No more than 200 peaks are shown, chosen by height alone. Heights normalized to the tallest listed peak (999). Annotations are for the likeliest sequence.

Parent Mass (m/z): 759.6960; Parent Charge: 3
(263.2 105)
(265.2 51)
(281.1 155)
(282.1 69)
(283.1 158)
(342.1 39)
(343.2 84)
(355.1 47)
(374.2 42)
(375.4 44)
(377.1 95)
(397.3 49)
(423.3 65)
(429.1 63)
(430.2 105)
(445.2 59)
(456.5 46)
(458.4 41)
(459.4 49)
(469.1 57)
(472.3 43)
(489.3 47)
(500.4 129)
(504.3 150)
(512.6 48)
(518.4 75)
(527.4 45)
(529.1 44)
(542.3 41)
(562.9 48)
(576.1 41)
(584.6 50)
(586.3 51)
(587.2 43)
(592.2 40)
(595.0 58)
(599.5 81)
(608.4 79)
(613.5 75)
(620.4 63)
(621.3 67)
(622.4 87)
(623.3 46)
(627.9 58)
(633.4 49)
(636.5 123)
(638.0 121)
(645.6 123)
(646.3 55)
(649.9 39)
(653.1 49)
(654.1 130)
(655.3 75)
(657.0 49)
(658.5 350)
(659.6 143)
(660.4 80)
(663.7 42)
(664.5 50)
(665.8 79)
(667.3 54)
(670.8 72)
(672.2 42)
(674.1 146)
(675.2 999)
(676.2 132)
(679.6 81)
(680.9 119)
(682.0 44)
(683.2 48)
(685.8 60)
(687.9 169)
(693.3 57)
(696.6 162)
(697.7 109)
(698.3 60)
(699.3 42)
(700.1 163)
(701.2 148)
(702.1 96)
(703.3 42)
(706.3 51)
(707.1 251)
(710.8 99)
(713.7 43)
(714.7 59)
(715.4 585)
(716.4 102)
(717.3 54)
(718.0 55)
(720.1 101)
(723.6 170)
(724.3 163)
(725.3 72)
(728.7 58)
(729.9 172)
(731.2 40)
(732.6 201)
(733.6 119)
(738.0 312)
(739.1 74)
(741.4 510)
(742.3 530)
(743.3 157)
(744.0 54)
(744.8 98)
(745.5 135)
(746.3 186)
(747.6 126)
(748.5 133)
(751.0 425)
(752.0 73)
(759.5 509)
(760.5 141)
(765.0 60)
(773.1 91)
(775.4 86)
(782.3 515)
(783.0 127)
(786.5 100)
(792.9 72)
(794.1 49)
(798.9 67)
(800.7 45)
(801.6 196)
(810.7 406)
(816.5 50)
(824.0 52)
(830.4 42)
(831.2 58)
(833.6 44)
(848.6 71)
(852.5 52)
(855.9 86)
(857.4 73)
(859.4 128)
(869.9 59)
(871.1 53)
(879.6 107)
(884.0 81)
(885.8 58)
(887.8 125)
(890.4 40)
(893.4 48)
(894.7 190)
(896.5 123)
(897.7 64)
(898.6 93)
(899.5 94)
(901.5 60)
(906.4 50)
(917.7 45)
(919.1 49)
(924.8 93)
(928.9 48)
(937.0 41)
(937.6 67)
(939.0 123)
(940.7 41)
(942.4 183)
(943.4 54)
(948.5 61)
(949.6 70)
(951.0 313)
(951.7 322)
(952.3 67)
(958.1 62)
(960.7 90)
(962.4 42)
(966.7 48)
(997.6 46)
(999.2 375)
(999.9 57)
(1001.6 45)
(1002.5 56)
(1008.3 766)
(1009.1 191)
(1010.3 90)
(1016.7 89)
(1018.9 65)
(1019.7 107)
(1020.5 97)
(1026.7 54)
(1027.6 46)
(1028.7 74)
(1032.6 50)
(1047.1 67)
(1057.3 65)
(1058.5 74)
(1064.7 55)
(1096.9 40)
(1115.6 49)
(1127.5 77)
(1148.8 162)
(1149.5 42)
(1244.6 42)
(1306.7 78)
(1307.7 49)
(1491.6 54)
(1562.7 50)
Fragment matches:
| m/z | ion |
|---|---|
| 1008.3 | b21^2 |
| 715.4 | y7 or b8 |
| 782.3 | y15^2 or b16^2 |
| 810.7 | b17^2 |
| 999.2 | b21-H2O^2 |
| 658.5 | y6 |
| 951.0 | b20^2 |
| 801.6 | b17-H2O^2 |
| 894.7 | b19^2 |
| 746.3 | b15^2 |
| 659.6 | y6 13C |
| 263.2 | y2 |
| 786.5 | y8 |
| 377.1 | y3 |
| 773.1 | b16-H2O^2 or y15-H2O^2 |
| 343.2 | b4 |
| 1002.5 | y10 |
First choice: AAVTGDTVGDPYKDTAGPAINPM(ox) - very strong, 98%
PTMs: oxidation on M23; Formula: C97H153N25O36S; Share of listed intensity explained: 21%; Bonds covered: 7 of 22; Specificity: one end was not made by the enzyme; Order taken from the database: A1-T4, G5-K13, D14-T15, A16-G17, P18-A19, P22-M23

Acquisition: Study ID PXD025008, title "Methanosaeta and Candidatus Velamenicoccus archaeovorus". Metaproteomics of a methanogenic limonene-degrading enrichment culture containing Methanosaeta and the Omnitrophica (OP3) epibiont Candidatus Velamenicoccus archaeovorus, to study its predatory metabolism. Two replicate cultures were split by differential centrifugation into three cell fractions (10kS cells, 100S aggregates, 100S cells), each separated by SDS-PAGE into 10 gel slices. Recorded for this sample: run type: fraction series; organism: Methanosaeta and Candidatus Velamenicoccus archaeovorus (enrichment culture); material: cells; medium: methanogenic medium with limonene as carbon source; fraction: gel slice 01. Proteolysis was carried out with trypsin. Peptides were fragmented with CID and the spectra were recorded on LTQ Orbitrap Velos. Fragment masses are of low resolution, good to about 0.5 m/z.